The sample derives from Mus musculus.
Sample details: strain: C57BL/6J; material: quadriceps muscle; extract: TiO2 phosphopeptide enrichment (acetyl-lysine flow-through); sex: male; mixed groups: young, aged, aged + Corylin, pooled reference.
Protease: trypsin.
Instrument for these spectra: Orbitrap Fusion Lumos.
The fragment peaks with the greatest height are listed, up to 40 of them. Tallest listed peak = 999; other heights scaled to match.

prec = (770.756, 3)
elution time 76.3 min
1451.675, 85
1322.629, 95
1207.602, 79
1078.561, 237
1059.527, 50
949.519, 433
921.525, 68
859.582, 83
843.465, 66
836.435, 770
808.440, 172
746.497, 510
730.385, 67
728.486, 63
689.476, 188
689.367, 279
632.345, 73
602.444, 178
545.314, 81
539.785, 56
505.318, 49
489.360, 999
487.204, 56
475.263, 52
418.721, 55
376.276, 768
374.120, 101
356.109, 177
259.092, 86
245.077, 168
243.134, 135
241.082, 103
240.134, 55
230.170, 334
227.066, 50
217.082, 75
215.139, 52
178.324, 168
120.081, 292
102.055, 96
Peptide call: (+229.16)-DK(+72.02)SGFIEEDELGSILK(+229.16)
Match confidence: 75%
Also possible: n/a
Observed mass: 2309.246 Da
Ion assignments: E immonium at 102.055; F immonium at 120.081; int(IE-CO) at 215.139; int(ED-CO) at 217.082; int(ED-H2O) at 227.066; intact tag at 230.170; int(EE-H2O) at 241.082; int(IE) at 243.134; int(ED) at 245.077; int(EE) at 259.092; int(EED-H2O) at 356.109; int(EED) at 374.120; y1 at 376.276; b5²⁺ at 418.721; b6²⁺ at 475.263; int(IEED) at 487.204; y2 at 489.360; b7²⁺ at 539.785; b2 at 545.314; y3 at 602.444; b3 at 632.345; b4 at 689.367; y4 at 689.476; y5-H2O at 728.486; y5 at 746.497; a5 at 808.440; b5 at 836.435; y6 at 859.582; a6 at 921.525; b6 at 949.519; b7 at 1078.561; b8 at 1207.602; b9 at 1322.629; b10 at 1451.675